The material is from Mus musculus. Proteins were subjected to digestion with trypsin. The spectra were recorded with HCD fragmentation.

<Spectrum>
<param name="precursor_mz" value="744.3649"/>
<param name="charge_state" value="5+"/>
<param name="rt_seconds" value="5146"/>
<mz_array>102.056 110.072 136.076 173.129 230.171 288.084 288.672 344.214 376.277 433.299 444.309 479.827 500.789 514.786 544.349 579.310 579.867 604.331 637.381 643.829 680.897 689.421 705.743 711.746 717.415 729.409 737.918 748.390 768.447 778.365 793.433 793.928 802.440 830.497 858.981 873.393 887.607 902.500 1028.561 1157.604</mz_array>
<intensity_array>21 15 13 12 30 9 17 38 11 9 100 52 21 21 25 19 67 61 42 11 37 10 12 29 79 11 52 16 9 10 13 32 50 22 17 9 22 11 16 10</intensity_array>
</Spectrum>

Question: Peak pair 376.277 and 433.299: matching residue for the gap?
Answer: With a residue mass of 57.021, glycine (G) matches the gap of 57.022.

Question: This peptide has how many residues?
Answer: 28 residues long.

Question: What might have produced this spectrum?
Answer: (tmt)-NPYLLS(ph)EEEDGDGDASIENSDAEAPK(tmt)GK(tmt)
Chance of being right: 0.99

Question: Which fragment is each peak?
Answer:
102.056	immonium E
136.076	immonium Y
230.171	cleaved tag
288.084	int. DGD
344.214	b1
376.277	y1
433.299	y2
444.309	y4++
479.827	y5++
544.349	y6++
579.867	y7++
604.331	b3
637.381	y8++
680.897	y9++
689.421	a4
717.415	b4
729.409	y10-NH3++
737.918	y10++
793.433	y11-H2O++
793.928	y11-NH3++
802.440	y11++
830.497	b5
858.981	y12++
887.607	y4
902.500	y13++
1028.561	b7-H3PO4
1157.604	b8-H3PO4

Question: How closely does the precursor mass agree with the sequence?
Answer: Calculation gives m/z 744.3583, hence an error of +8.9 ppm.

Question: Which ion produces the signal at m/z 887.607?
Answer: What appears at m/z 887.607 is y4, namely the last 4 residues (PKGK), charge 1+.

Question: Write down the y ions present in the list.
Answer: y1, y2, y4, y5, y6, y7, y8, y9, y10, y11, y12 and y13.